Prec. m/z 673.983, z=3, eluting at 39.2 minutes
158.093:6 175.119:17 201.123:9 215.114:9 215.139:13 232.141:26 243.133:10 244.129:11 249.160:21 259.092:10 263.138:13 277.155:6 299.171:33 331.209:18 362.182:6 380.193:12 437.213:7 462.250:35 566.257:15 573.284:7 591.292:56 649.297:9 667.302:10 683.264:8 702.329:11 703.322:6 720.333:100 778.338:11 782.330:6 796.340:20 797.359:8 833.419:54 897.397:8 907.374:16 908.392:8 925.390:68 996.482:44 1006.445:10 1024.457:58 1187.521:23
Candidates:
1. ELHGETEEVYLEEMVGR (0.50)
2. ELHGETEEVYIEEMVGR (0.50)
The sequence fits with Ile and with Leu.
Measured neutral mass: 2018.927 Da
Assigned peaks (best match):
158.09,y1-NH3
175.12,y1
215.11,y2-NH3
215.14,a2
232.14,y2
243.13,b2
249.16,YL-CO internal
259.09,EE internal
263.14,VY internal
277.16,YL internal
331.21,y3
362.18,b3-H2O
380.19,b3
437.21,b4
462.25,y4
566.26,b5
573.28,y5-H2O
591.29,y5
649.30,b6-H2O
667.30,b6
702.33,y6-H2O
720.33,y6
778.34,b7-H2O
796.34,b7
833.42,y7
897.40,a8
907.37,b8-H2O
925.39,b8
996.48,y8
1006.45,b9-H2O
1024.46,b9
1187.52,b10

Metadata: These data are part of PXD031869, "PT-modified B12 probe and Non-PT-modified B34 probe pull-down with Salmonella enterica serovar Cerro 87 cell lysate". Sample source (organism): Salmonella enterica subsp. enterica serovar Cerro. Recorded for this sample: strain: Cerro 87; material: cell lysate pull-down; medium: LB; treatment: PT-modified DNA probe B12 pull-down. enzyme=trypsin. Instrument for these spectra: Q Exactive.